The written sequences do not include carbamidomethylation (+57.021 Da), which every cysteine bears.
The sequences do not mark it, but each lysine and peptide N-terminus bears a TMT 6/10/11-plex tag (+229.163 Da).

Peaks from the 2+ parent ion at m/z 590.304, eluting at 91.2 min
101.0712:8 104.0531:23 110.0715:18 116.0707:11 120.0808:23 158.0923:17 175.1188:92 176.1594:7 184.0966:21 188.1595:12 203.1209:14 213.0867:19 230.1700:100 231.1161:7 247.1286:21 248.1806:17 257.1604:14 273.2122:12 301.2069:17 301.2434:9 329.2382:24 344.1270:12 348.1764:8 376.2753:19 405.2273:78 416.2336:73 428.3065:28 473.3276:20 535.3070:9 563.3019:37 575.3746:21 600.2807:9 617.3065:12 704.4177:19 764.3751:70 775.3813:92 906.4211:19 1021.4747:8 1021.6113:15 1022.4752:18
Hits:
1. ADFPDMVR 0.99
Mods: only the fixed ones
Explained intensity: 71%
Bond coverage: 6 of 7
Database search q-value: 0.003
From protein: Lysosomal alpha-glucosidase (Gaa, P70699)
Taxon: Mus musculus
Measured neutral mass: 1178.593 Da
Termini: one end was not made by the enzyme
Residues the ladder does not order: P4-D5
Ion assignments: cleaved tag (230.17) | b5 (775.38) | y1 (175.12) | y3 (405.23) | b2 (416.23) | y6 (764.38) | b3 (563.30) | imm M (104.05) | imm F (120.08) | b6 (906.42) | internal PD (213.09) | y1-NH3 (158.09) | b1 (301.21) | internal MV-CO (203.12) | y2-NH3 (257.16) | a1 (273.21) | internal PDM (344.13) | y5 (617.31) | a3 (535.31) | y5-NH3 (600.28) | internal MV (231.12)

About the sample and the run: Biological source: Mus musculus. Experimental condition: material: primary lung fibroblasts; tmt channels: control, hypoosmotic, hyperosmotic, low temperature, high temperature (duplicates) mixed in one run. The protease used was trypsin. Measured on Q Exactive (HCD).